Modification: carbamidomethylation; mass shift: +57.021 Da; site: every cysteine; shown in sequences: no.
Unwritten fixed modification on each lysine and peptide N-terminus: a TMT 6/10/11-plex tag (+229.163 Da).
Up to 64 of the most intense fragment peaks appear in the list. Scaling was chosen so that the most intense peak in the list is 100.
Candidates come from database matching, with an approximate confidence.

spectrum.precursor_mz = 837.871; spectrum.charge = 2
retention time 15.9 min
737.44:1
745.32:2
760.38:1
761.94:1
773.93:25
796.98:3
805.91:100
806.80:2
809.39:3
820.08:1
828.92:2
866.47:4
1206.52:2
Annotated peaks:
809.39 → y6
737.44 → b5
866.47 → b6 +E
Proposed peptide: TTSSMEPNEM(ox)M(ox)R (90%)
Modified residues: oxidation on M10 and oxidation on M11; Chemical formula: C62[13C]4H112N17[15N]O26S3; Calculated monoisotopic mass: 1673.7262 Da; Explained intensity: 6%; Cleavages seen: 2 of 11; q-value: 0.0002; Source protein: Serine/threonine-protein kinase MARK2 (MARK2, Q7KZI7); Location: 701-712; Species: Homo sapiens; Observed mass: 1673.727 Da; Order not shown by the fragments: T1-M5, P7-R12

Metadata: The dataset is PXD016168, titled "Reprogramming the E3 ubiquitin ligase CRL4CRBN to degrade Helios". Derived from Homo sapiens. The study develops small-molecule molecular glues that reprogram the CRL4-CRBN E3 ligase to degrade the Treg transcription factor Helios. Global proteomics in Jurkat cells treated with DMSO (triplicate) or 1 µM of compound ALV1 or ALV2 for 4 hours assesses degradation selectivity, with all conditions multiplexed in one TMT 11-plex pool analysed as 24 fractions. Recorded for this sample: run type: fraction series; strain: Jurkat; material: cells; health: T-cell acute lymphoblastic leukemia cell line; time: 4 hours; tmt channels: vehicle (DMSO) x3, ALV1 1 µM, ALV2 1 µM; fraction: 24. The proteins underwent trypsin digestion. Acquired on Orbitrap Fusion Lumos with CID. Fragment m/z values are accurate only to about 0.5.